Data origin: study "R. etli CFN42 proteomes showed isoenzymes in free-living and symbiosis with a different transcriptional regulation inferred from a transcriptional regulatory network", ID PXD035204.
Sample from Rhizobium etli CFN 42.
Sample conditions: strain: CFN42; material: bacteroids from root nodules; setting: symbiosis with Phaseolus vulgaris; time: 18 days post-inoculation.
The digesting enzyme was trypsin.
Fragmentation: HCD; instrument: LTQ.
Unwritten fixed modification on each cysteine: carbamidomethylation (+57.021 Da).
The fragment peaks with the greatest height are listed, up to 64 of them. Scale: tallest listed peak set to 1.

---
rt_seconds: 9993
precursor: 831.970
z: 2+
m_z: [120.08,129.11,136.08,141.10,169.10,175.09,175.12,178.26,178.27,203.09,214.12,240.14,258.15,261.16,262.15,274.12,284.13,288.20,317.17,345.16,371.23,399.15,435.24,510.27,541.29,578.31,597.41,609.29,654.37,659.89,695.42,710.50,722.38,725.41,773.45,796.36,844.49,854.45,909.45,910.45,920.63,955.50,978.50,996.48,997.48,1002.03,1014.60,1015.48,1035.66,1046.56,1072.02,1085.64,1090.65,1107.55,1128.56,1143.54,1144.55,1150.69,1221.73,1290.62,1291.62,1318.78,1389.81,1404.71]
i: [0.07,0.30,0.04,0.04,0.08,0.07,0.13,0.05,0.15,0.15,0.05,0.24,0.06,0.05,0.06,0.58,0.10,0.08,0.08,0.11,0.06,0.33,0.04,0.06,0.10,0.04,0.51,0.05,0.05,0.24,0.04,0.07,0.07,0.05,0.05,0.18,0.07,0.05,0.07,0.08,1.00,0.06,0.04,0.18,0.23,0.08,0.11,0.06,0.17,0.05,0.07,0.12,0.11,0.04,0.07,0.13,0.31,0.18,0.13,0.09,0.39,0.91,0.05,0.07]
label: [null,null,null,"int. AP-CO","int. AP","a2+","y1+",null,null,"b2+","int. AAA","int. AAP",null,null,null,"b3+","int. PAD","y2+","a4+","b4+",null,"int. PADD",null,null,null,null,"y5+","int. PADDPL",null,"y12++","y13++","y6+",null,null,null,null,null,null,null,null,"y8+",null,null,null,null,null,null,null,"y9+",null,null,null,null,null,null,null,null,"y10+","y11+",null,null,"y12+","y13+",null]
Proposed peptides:
1. MAAAPADDPLIPVILR	0.99
Modifications: none
Theoretical neutral mass: 1661.9175 Da
Bonds covered: 11 of 15
Taxon: Rhizobium etli
Order not shown by the fragments: M1-A2, P9-L10, P12-I14